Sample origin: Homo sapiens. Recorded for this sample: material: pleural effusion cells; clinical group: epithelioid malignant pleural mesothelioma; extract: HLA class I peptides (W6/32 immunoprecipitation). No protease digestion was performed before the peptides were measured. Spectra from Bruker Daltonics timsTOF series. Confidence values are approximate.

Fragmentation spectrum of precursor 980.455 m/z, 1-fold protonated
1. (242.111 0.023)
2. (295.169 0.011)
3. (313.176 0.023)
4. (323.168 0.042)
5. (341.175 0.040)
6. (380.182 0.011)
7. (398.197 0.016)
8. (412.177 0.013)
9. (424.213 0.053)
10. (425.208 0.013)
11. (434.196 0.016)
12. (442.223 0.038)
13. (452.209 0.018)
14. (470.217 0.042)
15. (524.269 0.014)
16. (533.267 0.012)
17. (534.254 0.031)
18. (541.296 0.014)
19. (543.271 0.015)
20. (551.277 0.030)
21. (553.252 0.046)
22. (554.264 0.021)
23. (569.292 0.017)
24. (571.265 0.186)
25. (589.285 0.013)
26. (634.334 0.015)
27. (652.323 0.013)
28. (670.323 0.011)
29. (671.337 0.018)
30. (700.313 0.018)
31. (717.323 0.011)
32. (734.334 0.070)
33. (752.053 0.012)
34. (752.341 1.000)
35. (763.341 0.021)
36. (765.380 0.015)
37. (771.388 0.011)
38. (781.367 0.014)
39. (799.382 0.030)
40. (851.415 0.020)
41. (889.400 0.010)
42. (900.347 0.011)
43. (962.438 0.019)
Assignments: y7 752.341; PGSVTE internal 571.265; y7-H2O 734.334; b5 470.217; a5 442.223; b8 799.382; b6-H2O 551.277; PGS internal 242.111; y8 851.415; precursor-H2O 962.438; b5-H2O 452.209; b6 569.292; a6 541.296; b8-H2O 781.367; b7-H2O 652.323; y3 412.177; b7 670.323; a8 771.388
Top hit: EVPGSVTEY (high, 99%)
Mods: none | Molecular formula: C43H65N9O17 | Cleavages seen: 6 of 8 | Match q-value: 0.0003 | From protein: Mannose-6-phosphate isomerase (MPI, P34949) | Position in protein: 351-359